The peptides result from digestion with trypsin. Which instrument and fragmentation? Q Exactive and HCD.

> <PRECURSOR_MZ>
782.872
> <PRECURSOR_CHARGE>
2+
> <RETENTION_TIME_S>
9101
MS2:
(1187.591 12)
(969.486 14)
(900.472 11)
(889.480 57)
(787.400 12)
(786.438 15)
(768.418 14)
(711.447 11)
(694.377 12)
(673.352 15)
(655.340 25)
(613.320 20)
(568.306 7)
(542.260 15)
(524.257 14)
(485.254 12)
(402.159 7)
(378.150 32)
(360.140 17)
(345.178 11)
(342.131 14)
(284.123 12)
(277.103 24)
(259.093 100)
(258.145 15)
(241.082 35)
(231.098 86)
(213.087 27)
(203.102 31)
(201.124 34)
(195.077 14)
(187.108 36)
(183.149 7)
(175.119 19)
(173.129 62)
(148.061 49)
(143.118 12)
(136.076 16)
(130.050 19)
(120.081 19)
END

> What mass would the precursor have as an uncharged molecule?
The neutral mass is 1563.729 Da, from (m/z − 1.00728) × 2.

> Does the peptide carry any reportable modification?
No reportable modification.

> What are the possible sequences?
SIGSTGGLLNSAETEE (0.99)

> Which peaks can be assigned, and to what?
259.09 = y2-H2O; 231.10 = ET internal; 173.13 = a2; 148.06 = y1; 201.12 = b2; 378.15 = y3; 203.10 = ET-CO internal; 213.09 = ET-H2O internal; 655.34 = b8-H2O; 277.10 = y2; 130.05 = y1-H2O; 360.14 = y3-H2O; 673.35 = b8; 786.44 = b9; 258.15 = b3; 542.26 = b7-H2O; 1187.59 = b13; 900.47 = b10; 345.18 = b4